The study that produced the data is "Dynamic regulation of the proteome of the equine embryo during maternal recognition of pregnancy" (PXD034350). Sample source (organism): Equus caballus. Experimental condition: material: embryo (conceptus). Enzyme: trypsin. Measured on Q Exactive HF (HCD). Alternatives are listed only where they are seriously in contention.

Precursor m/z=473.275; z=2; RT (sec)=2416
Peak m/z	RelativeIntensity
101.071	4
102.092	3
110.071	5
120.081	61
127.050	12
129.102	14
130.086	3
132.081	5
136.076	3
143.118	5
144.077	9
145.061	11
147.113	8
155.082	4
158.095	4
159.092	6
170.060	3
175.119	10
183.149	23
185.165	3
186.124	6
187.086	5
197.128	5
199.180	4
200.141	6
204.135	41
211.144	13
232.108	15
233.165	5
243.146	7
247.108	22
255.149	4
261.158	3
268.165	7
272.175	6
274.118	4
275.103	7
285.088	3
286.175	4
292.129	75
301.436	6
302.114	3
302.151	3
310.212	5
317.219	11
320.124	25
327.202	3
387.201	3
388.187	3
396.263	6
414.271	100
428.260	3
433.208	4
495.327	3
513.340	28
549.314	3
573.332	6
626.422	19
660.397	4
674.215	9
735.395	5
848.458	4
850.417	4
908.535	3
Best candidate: [Carbamidomethyl]-DFLVPIGK
Match confidence: 50%
Competing matches: D[Carbamidomethyl]FLVPIGK (confidence 20%); anything else (confidence 30%)
Measured neutral mass: 944.535 Da
Explained peaks, taking the likeliest candidate: 147.113 (y1), 204.135 (y2), 317.219 (y3), 414.271 (y4), 513.340 (y5), 626.422 (y6), 320.124 (b2), 433.208 (b3), 129.102 (y1-H2O), 130.086 (y1-NH3), 186.124 (y2-H2O), 396.263 (y4-H2O), 302.114 (b2-H2O), 145.061 (a1), 292.129 (a2), 183.149 (int(PI-CO)), 197.128 (int(VP)), 211.144 (int(PI)), 233.165 (int(FL-CO)), 261.158 (int(FL)), 268.165 (int(PIG)), 310.212 (int(LVP)), 120.081 (Imm-F)